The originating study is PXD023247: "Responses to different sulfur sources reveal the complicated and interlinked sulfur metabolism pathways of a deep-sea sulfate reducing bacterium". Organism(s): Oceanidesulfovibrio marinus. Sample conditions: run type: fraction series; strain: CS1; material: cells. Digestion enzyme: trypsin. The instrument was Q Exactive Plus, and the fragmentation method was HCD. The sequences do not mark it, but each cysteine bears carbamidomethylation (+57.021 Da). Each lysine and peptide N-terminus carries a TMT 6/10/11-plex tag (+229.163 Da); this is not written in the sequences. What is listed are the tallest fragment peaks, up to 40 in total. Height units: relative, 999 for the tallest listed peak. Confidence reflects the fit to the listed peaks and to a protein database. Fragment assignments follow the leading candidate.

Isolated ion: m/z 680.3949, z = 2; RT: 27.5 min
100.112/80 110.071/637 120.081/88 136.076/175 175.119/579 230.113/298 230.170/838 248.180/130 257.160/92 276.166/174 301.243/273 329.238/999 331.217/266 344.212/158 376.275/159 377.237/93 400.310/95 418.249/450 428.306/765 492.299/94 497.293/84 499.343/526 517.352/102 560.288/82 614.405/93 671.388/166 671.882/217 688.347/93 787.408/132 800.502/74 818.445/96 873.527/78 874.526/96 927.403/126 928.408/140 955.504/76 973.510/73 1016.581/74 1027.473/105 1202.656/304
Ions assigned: 175.119 y(1), 800.502 y(8), 1016.581 y(10), 344.212 b(1), 560.288 b(3), 688.347 b(5), 787.408 b(6), 973.510 b(8), 257.160 y(2)-NH3, 955.504 b(8)-H2O, 671.388 precursor-H2O++, 671.882 precursor-NH3++, 230.170 cleaved tag
Match: NSEAGVVSIVR
P(correct): 99%
Share of listed intensity explained: 29%
Cleavages seen: 6 of 10
Protein: TonB-dependent receptor (DQK91_18675, A0A6P1ZE71)
Residues: 153-163